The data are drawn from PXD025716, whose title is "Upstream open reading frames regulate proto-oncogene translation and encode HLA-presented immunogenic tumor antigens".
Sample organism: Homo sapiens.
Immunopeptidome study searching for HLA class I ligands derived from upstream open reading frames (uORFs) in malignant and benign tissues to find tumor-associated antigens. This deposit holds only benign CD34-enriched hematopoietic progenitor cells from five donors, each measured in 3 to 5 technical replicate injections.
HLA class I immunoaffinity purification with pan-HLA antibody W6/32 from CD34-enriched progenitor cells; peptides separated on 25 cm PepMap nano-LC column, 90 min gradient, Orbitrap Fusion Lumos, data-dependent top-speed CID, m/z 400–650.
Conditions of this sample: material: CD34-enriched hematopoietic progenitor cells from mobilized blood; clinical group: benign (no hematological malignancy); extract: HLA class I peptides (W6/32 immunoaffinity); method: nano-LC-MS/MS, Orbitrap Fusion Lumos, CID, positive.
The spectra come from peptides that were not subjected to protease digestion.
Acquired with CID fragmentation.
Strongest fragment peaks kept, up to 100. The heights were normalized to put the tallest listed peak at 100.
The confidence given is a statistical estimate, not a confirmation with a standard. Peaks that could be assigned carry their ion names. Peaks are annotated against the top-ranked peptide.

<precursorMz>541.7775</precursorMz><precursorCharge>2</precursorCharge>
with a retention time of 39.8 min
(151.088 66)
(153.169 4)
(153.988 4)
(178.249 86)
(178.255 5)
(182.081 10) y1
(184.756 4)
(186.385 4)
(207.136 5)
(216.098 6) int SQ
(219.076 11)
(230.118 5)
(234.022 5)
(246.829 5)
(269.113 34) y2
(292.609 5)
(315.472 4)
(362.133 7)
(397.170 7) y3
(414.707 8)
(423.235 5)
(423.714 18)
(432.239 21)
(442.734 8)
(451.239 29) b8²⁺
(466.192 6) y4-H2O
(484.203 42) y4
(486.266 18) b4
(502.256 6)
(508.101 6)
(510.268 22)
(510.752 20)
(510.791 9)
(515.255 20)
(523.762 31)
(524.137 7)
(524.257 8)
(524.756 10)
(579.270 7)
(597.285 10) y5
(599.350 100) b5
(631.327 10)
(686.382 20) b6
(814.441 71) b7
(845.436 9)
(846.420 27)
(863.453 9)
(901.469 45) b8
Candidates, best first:
1) RSLEISQSY: 0.99
Mods: none | Error: +0.1 ppm | Share of listed intensity explained: 45% | Observed mass: 1081.540 Da | Stretches of unproven order: R1-E4